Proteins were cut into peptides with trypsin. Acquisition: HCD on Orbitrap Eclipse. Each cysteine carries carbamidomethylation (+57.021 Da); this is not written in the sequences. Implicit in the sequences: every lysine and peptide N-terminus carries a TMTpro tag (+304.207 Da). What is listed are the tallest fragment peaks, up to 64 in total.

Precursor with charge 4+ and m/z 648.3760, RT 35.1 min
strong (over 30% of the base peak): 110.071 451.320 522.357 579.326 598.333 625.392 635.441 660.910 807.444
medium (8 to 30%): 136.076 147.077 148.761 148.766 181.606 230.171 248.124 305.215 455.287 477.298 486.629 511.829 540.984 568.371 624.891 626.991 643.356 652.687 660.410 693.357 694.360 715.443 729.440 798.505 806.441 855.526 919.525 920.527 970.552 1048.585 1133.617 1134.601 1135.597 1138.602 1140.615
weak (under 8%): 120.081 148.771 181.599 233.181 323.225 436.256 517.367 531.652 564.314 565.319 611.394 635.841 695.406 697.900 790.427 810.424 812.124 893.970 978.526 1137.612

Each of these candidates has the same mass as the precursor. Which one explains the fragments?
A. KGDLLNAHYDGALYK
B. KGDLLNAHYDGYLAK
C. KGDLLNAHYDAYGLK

The answer is B.

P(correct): 0.99
Peak assignments: y1 at 451.320, y2 at 522.357, y3 at 635.441, y4 at 798.505, y5 at 855.526, y6 at 970.552, y7 at 1133.617, y8 2+ at 635.841, b3 2+ at 455.287, b4 2+ at 511.829, b5 2+ at 568.371, b6 2+ at 625.392, b7 2+ at 660.910, b8 2+ at 729.440, b8 3+ at 486.629, b9 3+ at 540.984, b10 3+ at 579.326, b11 3+ at 598.333, b12 2+ at 978.526, b12 3+ at 652.687, H immonium at 110.071, Y immonium at 136.076, intact tag at 305.215